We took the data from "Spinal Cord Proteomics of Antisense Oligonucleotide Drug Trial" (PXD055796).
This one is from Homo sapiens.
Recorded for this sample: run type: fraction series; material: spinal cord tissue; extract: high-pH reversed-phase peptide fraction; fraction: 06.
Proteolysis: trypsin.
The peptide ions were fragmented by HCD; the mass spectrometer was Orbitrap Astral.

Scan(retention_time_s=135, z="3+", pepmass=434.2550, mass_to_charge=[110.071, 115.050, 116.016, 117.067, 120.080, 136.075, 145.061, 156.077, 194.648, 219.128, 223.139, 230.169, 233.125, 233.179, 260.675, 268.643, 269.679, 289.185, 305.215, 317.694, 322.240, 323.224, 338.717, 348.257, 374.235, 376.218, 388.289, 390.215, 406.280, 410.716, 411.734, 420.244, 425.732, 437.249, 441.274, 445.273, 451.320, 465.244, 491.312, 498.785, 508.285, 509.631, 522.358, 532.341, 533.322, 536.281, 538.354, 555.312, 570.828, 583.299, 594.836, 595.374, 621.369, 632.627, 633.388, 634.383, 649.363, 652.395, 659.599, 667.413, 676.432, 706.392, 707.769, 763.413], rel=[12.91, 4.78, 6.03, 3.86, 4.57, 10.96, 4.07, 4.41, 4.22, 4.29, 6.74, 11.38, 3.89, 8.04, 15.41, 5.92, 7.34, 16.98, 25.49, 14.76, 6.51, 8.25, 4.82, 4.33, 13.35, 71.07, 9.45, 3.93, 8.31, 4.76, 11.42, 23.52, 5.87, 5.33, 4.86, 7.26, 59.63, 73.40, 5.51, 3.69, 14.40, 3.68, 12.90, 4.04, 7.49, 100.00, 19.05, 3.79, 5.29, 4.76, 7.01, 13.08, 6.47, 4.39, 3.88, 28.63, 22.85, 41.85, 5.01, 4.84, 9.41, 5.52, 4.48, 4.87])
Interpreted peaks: y1 (451.320); whole tag (305.215); y2 (538.354); y3-18(2+) (289.185); y2-18(2+) (260.675); y3 (595.374); y2(2+) (269.679); b4 (706.392); b5 (763.413)
Best candidate: (+304.21)-GLAC(+57.02)GSK(+304.21) [favoured]
Precursor neutral mass: 1299.743 Da